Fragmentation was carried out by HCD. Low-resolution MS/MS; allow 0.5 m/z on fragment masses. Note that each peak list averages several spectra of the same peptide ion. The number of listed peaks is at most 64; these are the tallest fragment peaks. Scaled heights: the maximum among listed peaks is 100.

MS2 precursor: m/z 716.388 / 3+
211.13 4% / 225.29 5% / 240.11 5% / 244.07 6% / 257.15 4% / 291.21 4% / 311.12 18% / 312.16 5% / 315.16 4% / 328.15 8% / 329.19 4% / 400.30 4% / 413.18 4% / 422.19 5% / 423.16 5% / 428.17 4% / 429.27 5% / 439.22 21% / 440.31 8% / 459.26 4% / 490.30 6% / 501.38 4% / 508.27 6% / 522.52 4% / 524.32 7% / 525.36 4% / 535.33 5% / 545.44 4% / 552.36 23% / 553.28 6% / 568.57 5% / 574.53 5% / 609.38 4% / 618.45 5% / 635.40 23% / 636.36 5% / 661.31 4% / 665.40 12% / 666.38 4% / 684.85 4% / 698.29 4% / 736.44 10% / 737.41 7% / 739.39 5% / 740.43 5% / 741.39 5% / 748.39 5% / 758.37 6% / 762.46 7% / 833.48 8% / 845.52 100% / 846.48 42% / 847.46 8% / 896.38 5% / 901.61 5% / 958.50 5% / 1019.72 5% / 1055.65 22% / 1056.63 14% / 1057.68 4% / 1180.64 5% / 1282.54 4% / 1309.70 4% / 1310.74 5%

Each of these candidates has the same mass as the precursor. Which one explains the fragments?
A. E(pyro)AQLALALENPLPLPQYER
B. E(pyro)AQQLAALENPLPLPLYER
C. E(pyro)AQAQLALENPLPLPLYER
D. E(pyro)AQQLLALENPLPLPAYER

E(pyro)AQQLLALENPLPLPAYER, option D. Count the b and y ions that match: 2 for A, 4 for B, 2 for C and 11 for D.

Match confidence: high
Peak identities: b3+ at 311.12; b4-NH3+ at 422.19; b4+ at 439.22; b4+ 13C at 440.31; a5+ at 524.32; b5-NH3+ at 535.33; b5+ at 552.36; b5+ 13C at 553.28; y5+ at 635.40; y5+ 13C at 636.36; b6+ at 665.40; b6+ 13C at 666.38; b7+ at 736.44; y6+ at 748.39; y7+ at 845.52; y7+ 13C at 846.48; y8+ at 958.50; y9+ at 1055.65; y9+ 13C at 1056.63